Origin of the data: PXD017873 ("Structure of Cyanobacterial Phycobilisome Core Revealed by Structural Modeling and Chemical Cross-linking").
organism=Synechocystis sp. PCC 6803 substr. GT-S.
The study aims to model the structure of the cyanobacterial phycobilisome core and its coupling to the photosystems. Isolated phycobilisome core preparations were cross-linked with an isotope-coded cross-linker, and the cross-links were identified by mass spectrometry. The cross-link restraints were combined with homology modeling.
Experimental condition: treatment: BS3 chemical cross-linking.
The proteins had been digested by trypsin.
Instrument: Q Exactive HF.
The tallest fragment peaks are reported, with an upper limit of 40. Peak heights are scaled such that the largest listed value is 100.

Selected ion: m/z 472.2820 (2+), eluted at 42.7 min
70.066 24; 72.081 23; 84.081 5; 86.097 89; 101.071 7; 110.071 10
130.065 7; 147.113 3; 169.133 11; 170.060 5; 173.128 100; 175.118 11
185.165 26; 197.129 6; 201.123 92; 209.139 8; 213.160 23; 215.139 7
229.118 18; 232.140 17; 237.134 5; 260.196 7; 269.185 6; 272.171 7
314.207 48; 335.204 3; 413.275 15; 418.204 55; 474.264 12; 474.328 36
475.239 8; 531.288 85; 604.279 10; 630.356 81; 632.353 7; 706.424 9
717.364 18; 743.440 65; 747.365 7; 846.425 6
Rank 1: SIIVIGEGR
Match probability: 99%
Other contenders: none in contention
Chemical formula: C41H74N12O13
Theoretical neutral mass: 942.5498 Da
Source protein: Adenosylhomocysteinase (ahcY, P74008)
Protein positions: 336-344
Species: Synechocystis sp.
Measured neutral mass: 942.549 Da
Stretches of unproven order: S1-I2, G6-E7
Matched peaks: 175.118: y1+, 232.140: y2+, 418.204: y4+, 531.288: y5+, 630.356: y6+, 743.440: y7+, 201.123: b2+, 314.207: b3+, 413.275: b4+, 173.128: a2+, 185.165: internal IV-CO, 213.160: internal IV, 72.081: V immonium, 86.097: L/I immonium